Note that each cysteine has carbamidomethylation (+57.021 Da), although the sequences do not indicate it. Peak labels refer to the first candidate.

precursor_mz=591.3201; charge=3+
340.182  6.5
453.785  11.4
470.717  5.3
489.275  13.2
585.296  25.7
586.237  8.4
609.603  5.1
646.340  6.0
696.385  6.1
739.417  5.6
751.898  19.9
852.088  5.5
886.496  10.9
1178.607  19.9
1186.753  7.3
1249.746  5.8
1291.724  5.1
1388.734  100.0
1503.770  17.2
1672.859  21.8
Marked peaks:
mz,ion
489.275,y5
739.417,y7 +LH
886.496,y8 +F
1178.607,y10 +EY
646.340,y11++ +L
1388.734,y12 +P
751.898,y13++ +N
1672.859,y15 +GL
First choice: VGLNPLEYFLHSIGGR (prob. 99%)
Modifications: none
Molecular formula: C82H126N22O22
Theoretical neutral mass: 1770.9417 Da
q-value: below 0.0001
Protein match: DNA-directed RNA polymerase subunit Rpo1N (rpo1N, A0A1R4A8L9)
Taxon: Cuniculiplasma divulgatum
Precursor neutral mass: 1770.938 Da

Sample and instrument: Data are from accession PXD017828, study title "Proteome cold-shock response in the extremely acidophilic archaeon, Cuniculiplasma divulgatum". The sample was sourced from Cuniculiplasma divulgatum. Cells bead-beaten in ammonium bicarbonate with protease inhibitors; RapiGest denaturation, DTT/iodoacetamide, overnight trypsin digestion; glycophosphorylase B standard spiked; nanoACQUITY UPLC with SYNAPT G2-Si label-free quantification. Sample details: strain: S5 (JCM 30642T); material: cells; medium: modified DSMZ medium 88. Proteolysis: trypsin.